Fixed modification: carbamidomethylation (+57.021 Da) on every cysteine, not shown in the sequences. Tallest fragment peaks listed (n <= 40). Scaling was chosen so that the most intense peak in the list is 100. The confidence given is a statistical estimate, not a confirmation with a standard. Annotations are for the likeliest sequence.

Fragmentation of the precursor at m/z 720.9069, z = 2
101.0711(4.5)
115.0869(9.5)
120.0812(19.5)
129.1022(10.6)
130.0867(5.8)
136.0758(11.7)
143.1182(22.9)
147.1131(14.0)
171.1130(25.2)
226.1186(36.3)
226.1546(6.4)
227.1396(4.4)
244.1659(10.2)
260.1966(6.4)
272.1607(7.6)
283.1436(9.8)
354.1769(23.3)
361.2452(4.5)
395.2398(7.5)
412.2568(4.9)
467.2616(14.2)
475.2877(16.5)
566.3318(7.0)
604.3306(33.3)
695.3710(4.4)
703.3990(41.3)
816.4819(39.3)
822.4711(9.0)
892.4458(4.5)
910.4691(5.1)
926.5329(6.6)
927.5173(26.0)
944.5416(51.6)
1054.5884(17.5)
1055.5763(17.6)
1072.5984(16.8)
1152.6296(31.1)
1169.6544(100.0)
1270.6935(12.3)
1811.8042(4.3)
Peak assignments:
  101.0711 imm Q
  129.1022 y1-H2O
  130.0867 y1-NH3
  143.1182 a2
  147.1131 y1
  171.1130 b2
  226.1186 int(PQ)
  244.1659 a3
  260.1966 y2
  272.1607 b3
  354.1769 int(PQQ)
  361.2452 y3
  467.2616 int(PQQL)
  475.2877 y4
  566.3318 int(PQQLV)
  604.3306 y5
  695.3710 int(PQQLVE)
  703.3990 y6
  816.4819 y7
  926.5329 y8-H2O
  927.5173 y8-NH3
  944.5416 y8
  1054.5884 y9-H2O
  1055.5763 y9-NH3
  1072.5984 y9
  1152.6296 y10-NH3
  1169.6544 y10
  1270.6935 y11
Rank 1: GLTPQQLVENTIK
Assignment confidence: secure
Alternative assignments: -
Modified residues: none | Calculated monoisotopic mass: 1439.7984 Da | Precursor mass error: +0.6 ppm | Matched intensity: 86% | Precursor neutral mass: 1439.799 Da

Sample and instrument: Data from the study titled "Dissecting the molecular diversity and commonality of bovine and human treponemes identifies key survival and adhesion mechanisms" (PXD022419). Conditions of this sample: organism: Treponema phagedenis; material: cell pellet. Digested with trypsin. MS/MS acquired on Q Exactive.